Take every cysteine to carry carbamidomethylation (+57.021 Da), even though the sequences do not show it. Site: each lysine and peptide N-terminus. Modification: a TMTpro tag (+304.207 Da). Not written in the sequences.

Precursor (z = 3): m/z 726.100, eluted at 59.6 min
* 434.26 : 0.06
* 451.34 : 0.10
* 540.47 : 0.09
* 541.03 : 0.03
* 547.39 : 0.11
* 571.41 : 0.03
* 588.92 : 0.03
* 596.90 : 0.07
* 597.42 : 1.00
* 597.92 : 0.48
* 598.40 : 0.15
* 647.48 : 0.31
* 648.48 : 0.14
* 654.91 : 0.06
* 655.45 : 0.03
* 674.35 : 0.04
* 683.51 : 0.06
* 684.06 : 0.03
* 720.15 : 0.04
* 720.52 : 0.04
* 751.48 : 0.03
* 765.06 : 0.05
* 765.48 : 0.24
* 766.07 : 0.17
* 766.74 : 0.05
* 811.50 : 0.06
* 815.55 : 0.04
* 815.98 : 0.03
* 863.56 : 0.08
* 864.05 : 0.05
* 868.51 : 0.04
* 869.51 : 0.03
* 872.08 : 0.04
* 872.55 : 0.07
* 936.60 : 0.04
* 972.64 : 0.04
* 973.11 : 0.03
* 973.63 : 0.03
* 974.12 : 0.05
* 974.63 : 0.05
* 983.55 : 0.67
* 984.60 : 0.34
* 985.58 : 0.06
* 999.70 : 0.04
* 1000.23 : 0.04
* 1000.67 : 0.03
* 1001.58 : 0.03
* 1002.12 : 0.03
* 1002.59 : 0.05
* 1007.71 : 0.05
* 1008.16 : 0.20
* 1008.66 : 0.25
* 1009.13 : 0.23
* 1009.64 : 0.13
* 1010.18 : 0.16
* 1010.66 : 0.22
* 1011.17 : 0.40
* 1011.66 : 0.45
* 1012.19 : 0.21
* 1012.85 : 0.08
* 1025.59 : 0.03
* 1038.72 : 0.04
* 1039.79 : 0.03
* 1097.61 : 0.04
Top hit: EITYGN(+0.98)NKPVK, 0.85; alternatively EITYGNN(+0.98)KPVK, 0.15
Localization is not certain.
PTMs: deamidation on N6; Molecular formula: C80[13C]21H165N17[15N]6O28; Monoisotopic mass: 2175.2721 Da; Intensity explained: 39%; Backbone bonds with an ion: 9 of 10; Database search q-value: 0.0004; Observed mass: 2175.278 Da; Residues whose order the peaks leave open: P9-V10
Labelled peaks, taking the likeliest candidate:
mz,ion
434.26,b1
451.34,y1
540.47,b7-H2O++ or y4++
547.39,b2
597.42,y5++
647.48,y3
654.91,y6++
683.51,y7++
765.06,y8++
811.50,b4
815.55,y9++
868.51,b5
872.08,y10++
983.55,b6
984.60,b6 isotope
1097.61,b7

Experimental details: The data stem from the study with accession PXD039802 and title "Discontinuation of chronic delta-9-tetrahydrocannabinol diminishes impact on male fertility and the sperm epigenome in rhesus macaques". organism=Macaca mulatta. The sample: run type: fraction series; material: seminal fluid; mixed conditions: pre-THC, moderate THC, heavy THC and post-discontinuation samples plus pooled reference. The protease used was trypsin. The instrument was Orbitrap Fusion. MS2 resolution: low (0.5 m/z tolerance).